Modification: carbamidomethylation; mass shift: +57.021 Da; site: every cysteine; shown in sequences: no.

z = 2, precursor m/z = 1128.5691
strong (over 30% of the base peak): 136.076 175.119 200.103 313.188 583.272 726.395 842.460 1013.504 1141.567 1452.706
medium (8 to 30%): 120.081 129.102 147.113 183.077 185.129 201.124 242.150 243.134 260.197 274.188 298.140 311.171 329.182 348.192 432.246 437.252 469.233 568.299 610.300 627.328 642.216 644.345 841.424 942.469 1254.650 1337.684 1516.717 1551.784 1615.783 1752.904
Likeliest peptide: AQLQSLVDM(+15.99)LQATDVW(+3.99)YVR
Chance of being right: 90%
Modified residues: oxidation on M9 and oxidation to kynurenine on W16; Formula: C99H158N26O32S; Calculated mass: 2255.1256 Da; Bonds covered: 14 of 18; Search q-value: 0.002; Neutral mass: 2255.124 Da; Order not shown by the fragments: A1-Q2, Q4-L6, D8-M9
Identified fragments: y1 at 175.119; y2 at 274.188; y3 at 437.252; y4 at 627.328; y5 at 726.395; y6 at 841.424; y7 at 942.469; y8 at 1013.504; y9 at 1141.567; y10 at 1254.650; y12 at 1516.717; y13 at 1615.783; b2 at 200.103; b3 at 313.188; y4-NH3 at 610.300; y11-CH4SO at 1337.684; y12-CH4SO at 1452.706; y13-CH4SO at 1551.784; b2-NH3 at 183.077; int(SL) at 201.124; int(QL) at 242.150; int(LQS-H2O) at 311.171; int(LQS) at 329.182; Y immonium at 136.076

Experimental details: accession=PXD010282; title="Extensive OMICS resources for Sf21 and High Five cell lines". Species listed for the study: Spodoptera frugiperda and Trichoplusia ni. Proteins were cut into peptides with trypsin. Fragment m/z values are singly charged equivalents where a charge could be assigned, and as recorded otherwise.